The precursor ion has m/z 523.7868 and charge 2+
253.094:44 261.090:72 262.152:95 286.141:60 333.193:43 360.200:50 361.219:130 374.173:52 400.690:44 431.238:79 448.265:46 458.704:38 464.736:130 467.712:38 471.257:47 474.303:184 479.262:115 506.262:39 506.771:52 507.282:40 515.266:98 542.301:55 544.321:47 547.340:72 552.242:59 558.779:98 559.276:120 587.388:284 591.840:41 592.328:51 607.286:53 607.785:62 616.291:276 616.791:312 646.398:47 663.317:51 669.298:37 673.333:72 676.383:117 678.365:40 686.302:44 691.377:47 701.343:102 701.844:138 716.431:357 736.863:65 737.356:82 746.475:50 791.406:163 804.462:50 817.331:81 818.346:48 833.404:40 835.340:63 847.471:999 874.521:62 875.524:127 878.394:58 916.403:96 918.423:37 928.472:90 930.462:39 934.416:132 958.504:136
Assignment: AQMELLVSR
Posterior probability: 99%
Molecular formula: C44H79N13O14S
Explained intensity: 36%
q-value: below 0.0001
From protein: DNA gyrase subunit A (gyrA, A0A7Y4MRZ6)
Order taken from the database: A1-Q2, S8-R9
Annotation: 262.152 y2; 361.219 y3; 374.173 MEL internal; 474.303 y4; 479.262 y8-H2O++; 587.388 y5; 716.431 y6; 847.471 y7; 958.504 y8-NH3

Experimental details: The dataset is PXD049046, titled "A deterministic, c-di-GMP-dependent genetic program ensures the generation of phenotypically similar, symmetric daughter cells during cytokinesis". The sample under study is from Myxococcus xanthus. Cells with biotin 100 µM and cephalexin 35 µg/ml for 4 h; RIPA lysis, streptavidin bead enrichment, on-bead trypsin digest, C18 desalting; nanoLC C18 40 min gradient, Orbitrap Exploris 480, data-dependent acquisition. Cleaved with trypsin. Note that the data were acquired on Orbitrap Exploris 480 with HCD fragmentation.